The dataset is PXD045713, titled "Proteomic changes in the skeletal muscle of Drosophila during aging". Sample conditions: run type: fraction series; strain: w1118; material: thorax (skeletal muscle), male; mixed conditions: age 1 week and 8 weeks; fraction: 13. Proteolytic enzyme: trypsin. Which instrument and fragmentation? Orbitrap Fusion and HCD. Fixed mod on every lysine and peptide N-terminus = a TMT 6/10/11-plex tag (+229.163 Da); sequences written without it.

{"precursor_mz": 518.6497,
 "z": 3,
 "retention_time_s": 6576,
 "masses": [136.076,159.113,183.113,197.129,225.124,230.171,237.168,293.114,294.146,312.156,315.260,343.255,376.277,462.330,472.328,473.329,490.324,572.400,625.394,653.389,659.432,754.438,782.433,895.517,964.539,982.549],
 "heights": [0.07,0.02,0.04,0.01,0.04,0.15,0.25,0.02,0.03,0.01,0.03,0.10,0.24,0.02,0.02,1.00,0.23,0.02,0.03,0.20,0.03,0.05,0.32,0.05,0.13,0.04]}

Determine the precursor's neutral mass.
1552.927 Da, calculated as (m/z − 1.00728) × 3.

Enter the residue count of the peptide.
9 residues in total.

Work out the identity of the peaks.
376.28: y1 +K | 473.33: y2 +P | 237.17: y2(2+) | 572.40: y3 +V | 659.43: y4 +S | 343.26: b1 +L | 490.32: b2 +F | 653.39: b3 +Y | 782.43: b4 +E | 895.52: b5 +L | 982.55: b6 +S | 964.54: b6-H2O | 315.26: a1 | 462.33: a2 | 625.39: a3 | 754.44: a4 | 197.13: internal VP | 293.11: internal YE | 136.08: Y immonium | 230.17: whole tag

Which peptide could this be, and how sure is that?
LFYELSVPK
Probability correct: 99%

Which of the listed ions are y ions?
y1, y2, y3 and y4.

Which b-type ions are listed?
b1, b2, b3, b4, b5 and b6.

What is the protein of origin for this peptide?
Cytochrome c oxidase subunit 7A, mitochondrial (COX7A, Q9VHS2), residues 79 to 87; number of other genes with the same peptide: 1.

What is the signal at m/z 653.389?
m/z 653.389 = b3; the first 3 residues (LFY), charge 1+.